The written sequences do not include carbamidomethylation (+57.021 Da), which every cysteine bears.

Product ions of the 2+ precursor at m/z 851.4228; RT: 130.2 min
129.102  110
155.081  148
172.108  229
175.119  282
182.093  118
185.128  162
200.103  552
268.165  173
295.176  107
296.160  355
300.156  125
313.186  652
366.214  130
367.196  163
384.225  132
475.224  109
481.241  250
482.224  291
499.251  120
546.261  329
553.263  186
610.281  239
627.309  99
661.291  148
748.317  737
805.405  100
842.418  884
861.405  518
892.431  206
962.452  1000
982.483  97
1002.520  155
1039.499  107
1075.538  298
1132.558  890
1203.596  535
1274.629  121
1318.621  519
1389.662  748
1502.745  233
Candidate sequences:
- QAIADAGLTISDANADR (99%)
PTMs: none | Monoisotopic mass: 1700.8329 Da | Precursor error: -1.1 ppm | Intensity explained: 90% | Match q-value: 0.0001 | Order not fixed by the main ion series: Q1-A2, N14-D16
Matched peaks:
| m/z | ion |
|---|---|
| 172.108 | a2+ |
| 175.119 | y1+ |
| 182.093 | b2-H2O+ |
| 185.128 | int. AI |
| 200.103 | b2+ |
| 295.176 | b3-H2O+ |
| 296.160 | b3-NH3+ |
| 300.156 | int. IAD |
| 313.186 | b3+ |
| 366.214 | b4-H2O+ |
| 367.196 | b4-NH3+ |
| 384.225 | b4+ |
| 475.224 | y4+ |
| 481.241 | b5-H2O+ |
| 482.224 | b5-NH3+ |
| 499.251 | b5+ |
| 546.261 | y5+ |
| 553.263 | b6-NH3+ |
| 610.281 | b7-NH3+ |
| 627.309 | b7+ |
| 661.291 | y6+ |
| 748.317 | y7+ |
| 842.418 | precursor-H2O++ |
| 861.405 | y8+ |
| 962.452 | y9+ |
| 1075.538 | y10+ |
| 1132.558 | y11+ |
| 1203.596 | y12+ |
| 1318.621 | y13+ |
| 1389.662 | y14+ |
| 1502.745 | y15+ |

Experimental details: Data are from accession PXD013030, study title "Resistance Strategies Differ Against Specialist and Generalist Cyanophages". Recorded for this sample: organism: Synechococcus; treatment: cyanophage infection. The peptides come from proteins digested with trypsin. Acquired on Q Exactive with HCD.